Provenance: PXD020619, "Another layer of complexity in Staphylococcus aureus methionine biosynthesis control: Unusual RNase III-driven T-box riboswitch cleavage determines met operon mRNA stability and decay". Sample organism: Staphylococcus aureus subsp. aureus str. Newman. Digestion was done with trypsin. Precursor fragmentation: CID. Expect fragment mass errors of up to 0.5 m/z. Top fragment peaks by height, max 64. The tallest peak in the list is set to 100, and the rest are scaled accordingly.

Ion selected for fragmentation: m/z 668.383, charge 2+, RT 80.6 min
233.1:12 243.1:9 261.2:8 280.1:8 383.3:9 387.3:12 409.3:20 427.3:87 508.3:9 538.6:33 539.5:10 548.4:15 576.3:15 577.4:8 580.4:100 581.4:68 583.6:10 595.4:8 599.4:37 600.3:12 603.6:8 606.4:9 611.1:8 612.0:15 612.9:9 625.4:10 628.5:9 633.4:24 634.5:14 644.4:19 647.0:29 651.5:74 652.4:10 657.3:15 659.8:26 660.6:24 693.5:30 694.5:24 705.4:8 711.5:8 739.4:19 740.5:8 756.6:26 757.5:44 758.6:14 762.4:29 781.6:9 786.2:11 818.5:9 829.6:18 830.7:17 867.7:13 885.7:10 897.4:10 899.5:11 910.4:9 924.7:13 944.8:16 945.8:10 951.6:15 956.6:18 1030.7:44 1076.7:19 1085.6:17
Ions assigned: b2-H2O (243.1); b2 (261.2); b7++ (427.3); y9++ (538.6); y5 (580.4); b5-H2O (625.4); y6 (693.5); b6-NH3 (739.4); b6-NH3 13C (740.5); b6 (756.6); y7 (829.6); b8 (924.7)
Matches:
- FIMDK(+8)IPAVQR(+10): 99%
Mods: a heavy SILAC label on K5 and a heavy SILAC label on R11
Formula: C48[13C]12H100N10[15N]6O15S
Calculated mass: 1334.7499 Da
Bonds covered: 6 of 10
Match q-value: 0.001
Measured neutral mass: 1334.751 Da